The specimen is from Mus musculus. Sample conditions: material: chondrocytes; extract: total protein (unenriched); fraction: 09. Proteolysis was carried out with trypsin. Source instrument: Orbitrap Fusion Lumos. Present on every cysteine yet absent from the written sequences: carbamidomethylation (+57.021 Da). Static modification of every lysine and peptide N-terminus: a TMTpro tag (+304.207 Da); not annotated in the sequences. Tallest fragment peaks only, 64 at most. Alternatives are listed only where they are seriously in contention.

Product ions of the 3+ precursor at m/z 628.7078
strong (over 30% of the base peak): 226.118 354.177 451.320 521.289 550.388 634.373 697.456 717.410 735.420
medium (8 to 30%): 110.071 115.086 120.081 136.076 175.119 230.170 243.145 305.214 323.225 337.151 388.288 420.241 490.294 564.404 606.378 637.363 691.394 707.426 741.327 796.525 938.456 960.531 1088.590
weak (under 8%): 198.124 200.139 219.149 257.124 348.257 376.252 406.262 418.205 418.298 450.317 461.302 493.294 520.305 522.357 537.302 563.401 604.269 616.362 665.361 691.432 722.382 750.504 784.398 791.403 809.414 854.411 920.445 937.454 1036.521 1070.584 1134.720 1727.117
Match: DTITPQQVFVK (99%)
Calculated mass: 1883.1013 Da
Intensity explained: 64%
Backbone bonds with an ion: 9 of 10
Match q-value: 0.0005
Protein's organism: Mus musculus
Residues whose order the peaks leave open: P5-Q6
Assigned peaks: 120.081 is immonium F | 198.124 is int. PQ-28 | 226.118 is int. PQ | 257.124 is int. QQ | 305.214 is intact tag | 354.177 is int. PQQ | 420.241 is b1 | 451.320 is y1 | 493.294 is a2 | 521.289 is b2 | 550.388 is y2 | 606.378 is a3 | 616.362 is b3-18 | 634.373 is b3 | 697.456 is y3 | 707.426 is a4 | 717.410 is b4-18 | 735.420 is b4 | 796.525 is y4 | 960.531 is b6 | 1070.584 is b7-18 | 1088.590 is b7
Likely co-fragmented peptide: TMQGSEVVSVLK [z=3] - 537.302 is b2 | 564.404 is y2 | 665.361 is b3 | 722.382 is b4 | 750.504 is y4 | 809.414 is b5 | 938.456 is b6